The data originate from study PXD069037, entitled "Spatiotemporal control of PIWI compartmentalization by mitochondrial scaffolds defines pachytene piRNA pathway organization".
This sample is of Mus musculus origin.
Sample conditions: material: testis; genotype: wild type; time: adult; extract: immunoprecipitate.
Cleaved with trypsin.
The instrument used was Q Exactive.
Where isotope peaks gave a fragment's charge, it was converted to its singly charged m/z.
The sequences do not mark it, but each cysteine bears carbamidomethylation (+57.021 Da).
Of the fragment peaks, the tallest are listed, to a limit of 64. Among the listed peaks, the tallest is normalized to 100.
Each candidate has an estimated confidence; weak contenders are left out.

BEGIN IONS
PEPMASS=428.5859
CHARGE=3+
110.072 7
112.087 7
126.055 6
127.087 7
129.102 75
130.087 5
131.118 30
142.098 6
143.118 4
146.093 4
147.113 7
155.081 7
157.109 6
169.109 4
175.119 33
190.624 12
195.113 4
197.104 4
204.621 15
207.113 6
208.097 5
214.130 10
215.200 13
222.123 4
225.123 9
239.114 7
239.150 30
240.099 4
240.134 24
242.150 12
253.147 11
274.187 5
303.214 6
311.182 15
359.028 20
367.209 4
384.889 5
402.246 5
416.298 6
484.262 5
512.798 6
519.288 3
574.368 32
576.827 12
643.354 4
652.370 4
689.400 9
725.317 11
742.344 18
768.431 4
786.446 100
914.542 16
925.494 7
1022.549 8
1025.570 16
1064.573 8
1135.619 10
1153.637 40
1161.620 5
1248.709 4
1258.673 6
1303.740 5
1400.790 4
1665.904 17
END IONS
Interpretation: LQQKPDGTIKR - confident, 99%
Elemental formula: C55H98N18O17 | Theoretical neutral mass: 1282.7357 Da | Mass error: +0.1 ppm | Intensity explained: 40% | Backbone bonds with an ion: 8 of 10 | Protein match: Immunoglobulin kappa chain variable 9-124 (Igkv9-124, A0A0G2JDR3) | Protein positions: 58-68 | Protein's organism: Mus musculus | Measured neutral mass: 1282.736 Da | Termini: one end was not made by the enzyme | Residues the ladder does not order: L1-Q2, G7-T8
Labelled peaks:
y7 786.446
y10-NH3 1153.637
y1 175.119
y5 574.368
y9-NH3 1025.570
y8 914.542
y10-H2O++ 576.827
b2 242.150
b2-NH3 225.123
y6 689.400
immonium R-NH3 112.087
y1-H2O 157.109
y3 416.298
y2 303.214
y9-H2O++ 512.798
y7-H2O 768.431